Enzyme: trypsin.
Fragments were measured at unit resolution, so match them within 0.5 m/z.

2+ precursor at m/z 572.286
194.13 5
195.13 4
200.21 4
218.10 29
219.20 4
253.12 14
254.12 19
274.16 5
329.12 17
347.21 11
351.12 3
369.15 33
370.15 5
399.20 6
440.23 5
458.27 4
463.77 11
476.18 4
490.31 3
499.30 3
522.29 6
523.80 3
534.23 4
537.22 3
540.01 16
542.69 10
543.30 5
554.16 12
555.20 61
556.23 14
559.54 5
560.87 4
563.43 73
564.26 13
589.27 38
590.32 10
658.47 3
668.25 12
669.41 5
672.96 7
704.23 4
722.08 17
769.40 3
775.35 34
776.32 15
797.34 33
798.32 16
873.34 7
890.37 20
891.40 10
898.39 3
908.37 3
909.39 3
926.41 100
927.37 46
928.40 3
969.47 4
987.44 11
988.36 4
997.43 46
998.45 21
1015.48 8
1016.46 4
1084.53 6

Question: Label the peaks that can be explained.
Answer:
926.41: b8
563.43: prec-H2O^2
555.20: b5
927.37: b8 M+1
997.43: b9
589.27: y5
775.35: y7
369.15: b3
797.34: b7
218.10: y2
998.45: b9 M+1
890.37: y8
254.12: b2
329.12: y3-H2O
798.32: b7 M+1
776.32: y7 M+1
556.23: b5 M+1
668.25: b6
347.21: y3
987.44: y9
463.77: b8^2
590.32: y5 M+1
891.40: y8 M+1
873.34: y8-NH3
440.23: b4
370.15: b3 M+1
669.41: b6 M+1
476.18: y4
704.23: y6
458.27: y4-H2O
988.36: y9 M+1
351.12: b3-H2O
769.40: a7
898.39: a8
909.39: b8-NH3
908.37: b8-H2O
537.22: b5-H2O

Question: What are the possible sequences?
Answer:
1. RPDADLEEAK (very high)

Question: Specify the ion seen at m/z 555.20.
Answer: That's b5 at m/z 555.20, in other words the first 5 residues (RPDAD), charge 1+.

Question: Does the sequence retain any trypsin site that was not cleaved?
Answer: No.